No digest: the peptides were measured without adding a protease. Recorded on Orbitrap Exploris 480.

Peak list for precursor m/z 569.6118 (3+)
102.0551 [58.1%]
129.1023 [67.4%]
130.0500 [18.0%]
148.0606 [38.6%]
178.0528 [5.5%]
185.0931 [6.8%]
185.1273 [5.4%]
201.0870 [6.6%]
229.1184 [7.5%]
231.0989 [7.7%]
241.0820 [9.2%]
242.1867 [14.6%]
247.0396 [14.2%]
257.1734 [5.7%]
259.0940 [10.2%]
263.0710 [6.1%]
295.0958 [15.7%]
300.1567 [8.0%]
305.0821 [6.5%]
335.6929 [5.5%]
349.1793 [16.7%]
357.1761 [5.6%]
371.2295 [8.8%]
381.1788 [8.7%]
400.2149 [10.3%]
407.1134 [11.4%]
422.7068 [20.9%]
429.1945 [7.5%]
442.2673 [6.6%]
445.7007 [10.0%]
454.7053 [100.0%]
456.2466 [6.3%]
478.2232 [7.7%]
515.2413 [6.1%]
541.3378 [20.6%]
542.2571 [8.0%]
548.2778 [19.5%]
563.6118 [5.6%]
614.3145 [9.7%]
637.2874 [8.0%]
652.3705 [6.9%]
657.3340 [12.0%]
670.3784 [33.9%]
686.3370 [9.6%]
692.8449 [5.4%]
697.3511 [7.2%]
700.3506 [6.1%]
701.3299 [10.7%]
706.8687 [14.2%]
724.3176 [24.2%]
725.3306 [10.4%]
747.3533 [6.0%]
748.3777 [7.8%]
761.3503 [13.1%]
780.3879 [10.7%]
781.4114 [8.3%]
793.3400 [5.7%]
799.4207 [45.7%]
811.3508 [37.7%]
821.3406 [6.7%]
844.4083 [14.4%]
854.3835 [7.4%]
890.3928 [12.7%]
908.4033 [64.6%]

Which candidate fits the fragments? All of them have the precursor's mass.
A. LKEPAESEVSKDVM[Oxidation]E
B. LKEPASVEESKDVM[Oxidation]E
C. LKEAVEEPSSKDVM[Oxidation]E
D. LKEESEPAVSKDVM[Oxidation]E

C

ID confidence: very high
Ion assignments: 102.06 -> imm(E); 130.05 -> y1-H2O; 148.06 -> y1; 185.09 -> int(PS); 201.09 -> int(EA); 229.12 -> int(VE); 231.10 -> y2-CH4SO; 241.08 -> int(EE-H2O); 242.19 -> b2; 259.09 -> int(EE); 295.10 -> y2; 300.16 -> int(EAV); 335.69 -> b6^2; 371.23 -> b3; 400.21 -> b7^2; 422.71 -> y8-CH4SO^2; 442.27 -> b4; 445.70 -> y8-H2O^2; 454.71 -> y8^2; 541.34 -> b5; 548.28 -> precursor-CH4SO^3; 563.61 -> precursor-H2O^3; 614.31 -> int(PSSKDV); 637.29 -> y5; 652.37 -> b6-H2O; 657.33 -> b12^2; 670.38 -> b6; 706.87 -> b13^2; 724.32 -> y6; 747.35 -> y7-CH4SO; 780.39 -> b14^2; 781.41 -> b7-H2O; 793.34 -> y7-H2O; 799.42 -> b7; 811.35 -> y7; 844.41 -> y8-CH4SO; 890.39 -> y8-H2O; 908.40 -> y8